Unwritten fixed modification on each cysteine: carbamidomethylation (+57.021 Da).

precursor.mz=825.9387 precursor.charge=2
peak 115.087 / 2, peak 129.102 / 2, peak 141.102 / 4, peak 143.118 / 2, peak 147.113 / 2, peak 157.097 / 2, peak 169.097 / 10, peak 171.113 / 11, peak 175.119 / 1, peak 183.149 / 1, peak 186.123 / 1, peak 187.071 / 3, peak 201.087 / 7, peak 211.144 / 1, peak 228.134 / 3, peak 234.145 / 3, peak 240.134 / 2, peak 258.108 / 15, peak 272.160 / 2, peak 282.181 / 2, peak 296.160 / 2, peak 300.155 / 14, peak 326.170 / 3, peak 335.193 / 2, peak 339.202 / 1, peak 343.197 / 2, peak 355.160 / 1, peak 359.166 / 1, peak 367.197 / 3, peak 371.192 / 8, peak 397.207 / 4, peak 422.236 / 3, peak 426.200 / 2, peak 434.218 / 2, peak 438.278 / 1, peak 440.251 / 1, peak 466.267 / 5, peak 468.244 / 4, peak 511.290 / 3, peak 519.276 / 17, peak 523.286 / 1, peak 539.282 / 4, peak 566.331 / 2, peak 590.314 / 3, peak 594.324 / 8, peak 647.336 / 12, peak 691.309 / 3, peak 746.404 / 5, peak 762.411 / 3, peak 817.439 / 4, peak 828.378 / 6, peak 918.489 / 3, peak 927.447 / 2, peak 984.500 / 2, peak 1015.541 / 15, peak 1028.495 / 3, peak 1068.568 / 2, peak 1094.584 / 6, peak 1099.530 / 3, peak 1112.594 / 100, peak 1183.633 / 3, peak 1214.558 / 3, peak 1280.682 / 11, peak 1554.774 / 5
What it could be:
#1 LGEAPAPPTAVGAPSTSK - 0.99
Formula: C72H119N19O25
Monoisotopic mass: 1649.8625 Da
Backbone bonds with an ion: 15 of 17
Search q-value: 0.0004
Observed mass: 1649.863 Da
Matched peaks: 129.102 -> y1-H2O; 141.102 -> int AP-CO; 143.118 -> a2; 147.113 -> y1; 157.097 -> int VG; 169.097 -> int AP; 171.113 -> b2; 187.071 -> int GE; 201.087 -> int EA; 228.134 -> int AVG; 234.145 -> y2; 240.134 -> int APA; 258.108 -> int GEA; 272.160 -> a3; 296.160 -> int PPT; 300.155 -> b3; 335.193 -> y3; 343.197 -> a4; 355.160 -> int GEAP; 367.197 -> int APPT; 371.192 -> b4; 440.251 -> a5; 466.267 -> int PPTAV; 468.244 -> b5; 511.290 -> a6; 519.276 -> y5; 523.286 -> int PPTAVG; 539.282 -> b6; 590.314 -> y6; 647.336 -> y7; 746.404 -> y8; 817.439 -> y9; 918.489 -> y10; 1015.541 -> y11; 1094.584 -> y12-H2O; 1112.594 -> y12; 1183.633 -> y13; 1280.682 -> y14

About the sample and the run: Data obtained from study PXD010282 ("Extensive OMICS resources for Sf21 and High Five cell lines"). Species listed for the study: Spodoptera frugiperda and Trichoplusia ni. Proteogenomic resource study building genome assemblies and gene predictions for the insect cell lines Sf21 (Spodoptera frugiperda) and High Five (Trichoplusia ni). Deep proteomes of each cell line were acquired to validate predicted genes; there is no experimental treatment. Sample details: strain: Sf21; material: cells; extract: tryptic peptides, high pH reversed-phase prefractionated; method: MaxQuant Andromeda peak list, HCD FTMS. Proteins were subjected to digestion with trypsin. Where isotope peaks gave a fragment's charge, it was converted to its singly charged m/z.